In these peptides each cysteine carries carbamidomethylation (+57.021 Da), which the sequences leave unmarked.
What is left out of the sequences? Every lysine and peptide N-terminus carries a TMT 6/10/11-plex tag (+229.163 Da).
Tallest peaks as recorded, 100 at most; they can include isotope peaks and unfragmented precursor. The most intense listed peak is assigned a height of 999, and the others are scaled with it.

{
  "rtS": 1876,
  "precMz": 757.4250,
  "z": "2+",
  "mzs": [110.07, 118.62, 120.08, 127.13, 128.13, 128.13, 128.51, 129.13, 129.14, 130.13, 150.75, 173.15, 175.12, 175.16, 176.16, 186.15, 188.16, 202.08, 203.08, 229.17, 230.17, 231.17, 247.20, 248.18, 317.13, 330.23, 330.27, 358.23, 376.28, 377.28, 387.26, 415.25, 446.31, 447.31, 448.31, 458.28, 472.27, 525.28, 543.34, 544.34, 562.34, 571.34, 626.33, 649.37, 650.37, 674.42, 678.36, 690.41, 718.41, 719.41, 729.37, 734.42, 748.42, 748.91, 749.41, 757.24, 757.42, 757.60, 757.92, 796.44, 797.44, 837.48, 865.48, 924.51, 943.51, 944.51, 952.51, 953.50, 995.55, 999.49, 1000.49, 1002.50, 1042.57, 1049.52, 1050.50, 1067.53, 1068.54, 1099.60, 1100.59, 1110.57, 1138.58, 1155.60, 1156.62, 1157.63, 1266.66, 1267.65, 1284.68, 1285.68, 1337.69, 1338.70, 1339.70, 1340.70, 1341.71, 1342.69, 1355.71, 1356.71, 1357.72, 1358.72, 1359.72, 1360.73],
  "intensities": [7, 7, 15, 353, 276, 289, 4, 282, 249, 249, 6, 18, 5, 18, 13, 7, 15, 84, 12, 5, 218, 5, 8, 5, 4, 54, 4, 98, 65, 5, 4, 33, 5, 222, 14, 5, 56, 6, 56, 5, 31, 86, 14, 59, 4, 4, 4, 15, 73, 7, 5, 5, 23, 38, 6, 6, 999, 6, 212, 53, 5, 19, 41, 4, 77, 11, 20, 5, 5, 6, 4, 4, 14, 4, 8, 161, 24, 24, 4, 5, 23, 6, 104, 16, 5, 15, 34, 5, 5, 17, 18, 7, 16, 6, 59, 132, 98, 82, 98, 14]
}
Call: QGGVFFSDAK - 99%
Formula: C64[13C]8H110N14[15N]2O19 | Monoisotopic mass: 1512.8342 Da | Precursor error: +0.8 ppm | Bond coverage: 9 of 9 | Observed mass: 1512.835 Da | Stretches of unproven order: none
Annotation:
120.08	immonium F
127.13	reporter
128.13	reporter
128.13	reporter
129.13	reporter
129.14	reporter
130.13	reporter
230.17	whole tag
231.17	whole tag isotope
330.23	a1
358.23	b1
376.28	y1
377.28	y1 isotope
387.26	a2
415.25	b2
447.31	y2
448.31	y2 isotope
472.27	b3
543.34	a4
562.34	y3
571.34	b4
649.37	y4
650.37	y4 isotope
690.41	a5
718.41	b5
719.41	b5 isotope
748.42	parent-H2O++
748.91	parent-NH3++
749.41	parent-NH3++ isotope
757.42	parent++
757.92	parent++ isotope
796.44	y5
797.44	y5 isotope
837.48	a6
865.48	b6
924.51	a7
943.51	y6
944.51	y6 isotope
952.51	b7
1042.57	y7
1049.52	b8-H2O
1050.50	b8-NH3
1067.53	b8
1068.54	b8 isotope
1099.60	y8
1100.59	y8 isotope
1110.57	a9
1138.58	b9
1156.62	y9
1157.63	y9 isotope

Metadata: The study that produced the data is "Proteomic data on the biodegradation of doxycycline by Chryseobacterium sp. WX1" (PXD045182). Biological source: Chryseobacterium sp. P567. The sample: strain: WX1; material: cells; time: 24 h; medium: doxycycline degradation medium. The peptides result from digestion with trypsin. Which instrument and fragmentation? Orbitrap Exploris 480 and HCD.